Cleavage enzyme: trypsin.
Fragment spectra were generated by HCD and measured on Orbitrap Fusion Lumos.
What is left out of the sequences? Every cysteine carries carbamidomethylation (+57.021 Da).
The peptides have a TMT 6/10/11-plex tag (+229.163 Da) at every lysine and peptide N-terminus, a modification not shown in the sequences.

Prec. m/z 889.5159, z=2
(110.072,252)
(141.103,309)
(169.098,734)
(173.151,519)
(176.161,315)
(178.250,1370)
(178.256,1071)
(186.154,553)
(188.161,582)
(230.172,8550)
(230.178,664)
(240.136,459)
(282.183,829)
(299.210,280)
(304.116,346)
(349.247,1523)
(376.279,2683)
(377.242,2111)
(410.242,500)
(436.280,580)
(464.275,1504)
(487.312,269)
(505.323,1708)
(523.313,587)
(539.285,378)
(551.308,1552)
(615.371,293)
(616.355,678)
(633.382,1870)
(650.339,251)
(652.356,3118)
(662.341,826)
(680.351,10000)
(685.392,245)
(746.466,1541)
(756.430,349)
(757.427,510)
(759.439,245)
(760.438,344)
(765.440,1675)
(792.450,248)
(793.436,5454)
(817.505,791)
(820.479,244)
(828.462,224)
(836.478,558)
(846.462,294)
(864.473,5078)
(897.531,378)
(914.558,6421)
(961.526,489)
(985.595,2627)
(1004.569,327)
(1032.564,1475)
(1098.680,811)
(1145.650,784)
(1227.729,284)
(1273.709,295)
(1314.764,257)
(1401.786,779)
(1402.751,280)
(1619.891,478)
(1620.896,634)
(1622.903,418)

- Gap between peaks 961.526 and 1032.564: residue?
  A difference of 71.038 is observed; it matches alanine (A), residue mass 71.037.

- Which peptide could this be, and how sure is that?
  FSSEIAPALQQ[Deamidated]K
Assignment confidence: 99%

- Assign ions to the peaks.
  376.28 [y1], 505.32 [y2], 633.38 [y3], 746.47 [y4], 817.51 [y5], 914.56 [y6], 985.60 [y7], 1098.68 [y8], 1227.73 [y9], 1314.76 [y10], 1401.79 [y11], 377.24 [b1], 464.28 [b2], 551.31 [b3], 680.35 [b4], 793.44 [b5], 864.47 [b6], 961.53 [b7], 1032.56 [b8], 1145.65 [b9], 1273.71 [b10], 1402.75 [b11], 487.31 [y2-18], 615.37 [y3-18], 616.36 [y3-17], 897.53 [y6-17], 662.34 [b4-18], 846.46 [b6-18], 349.25 [a1], 436.28 [a2], 523.31 [a3], 652.36 [a4], 765.44 [a5], 836.48 [a6], 1004.57 [a8], 141.10 [internal-AP-28], 169.10 [internal-AP], 240.14 [internal-APA], 282.18 [internal-IAP], 304.12 [internal-SSE], 410.24 [internal-PALQ], 539.29 [internal-PALQQ[Deamidated]], 230.17 [cleaved tag]

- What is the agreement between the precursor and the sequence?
  Calculated m/z: 889.5086; error: +8.2 ppm.

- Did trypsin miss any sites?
  Zero missed sites.